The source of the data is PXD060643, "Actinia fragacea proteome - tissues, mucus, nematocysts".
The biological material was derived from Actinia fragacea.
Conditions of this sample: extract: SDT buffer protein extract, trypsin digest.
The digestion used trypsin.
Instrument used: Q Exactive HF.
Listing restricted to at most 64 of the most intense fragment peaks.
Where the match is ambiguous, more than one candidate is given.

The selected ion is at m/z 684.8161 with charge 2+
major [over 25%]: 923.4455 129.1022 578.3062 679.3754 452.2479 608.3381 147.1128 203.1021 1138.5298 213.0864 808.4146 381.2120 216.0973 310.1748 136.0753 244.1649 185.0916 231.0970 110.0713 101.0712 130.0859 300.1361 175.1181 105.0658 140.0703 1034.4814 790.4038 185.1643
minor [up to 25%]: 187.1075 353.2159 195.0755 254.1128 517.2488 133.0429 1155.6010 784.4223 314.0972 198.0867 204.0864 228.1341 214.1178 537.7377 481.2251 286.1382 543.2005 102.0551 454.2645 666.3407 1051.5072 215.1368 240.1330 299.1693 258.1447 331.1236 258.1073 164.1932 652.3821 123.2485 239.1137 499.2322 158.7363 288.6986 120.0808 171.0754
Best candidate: ETSQDEAGVAAYK, 0.99
Mods: none
Theoretical neutral mass: 1367.6205 Da
Precursor mass error: -2.1 ppm
Bond coverage: 10 of 12
Protein: Gelsolin, cytoplasmic-like (LOC116290617, A0A6P8HEW3)
Location: 66-78
Annotated peaks: 101.0712 = imm Q, 102.0551 = a1, 129.1022 = y1-H2O, 130.0859 = y1-NH3, 136.0753 = imm Y, 147.1128 = y1, 198.0867 = internal SQ-H2O, 203.1021 = a2, 213.0864 = b2-H2O, 216.0973 = internal SQ, 228.1341 = internal AGV, 231.0970 = b2, 258.1073 = internal EAG, 299.1693 = internal AGVA, 310.1748 = y2, 331.1236 = internal SQD, 381.2120 = y3, 452.2479 = y4, 517.2488 = y10-H2O++, 543.2005 = b5-H2O, 608.3381 = y6, 679.3754 = y7, 790.4038 = y8-H2O, 808.4146 = y8, 923.4455 = y9, 1034.4814 = y10-NH3, 1051.5072 = y10, 1138.5298 = y11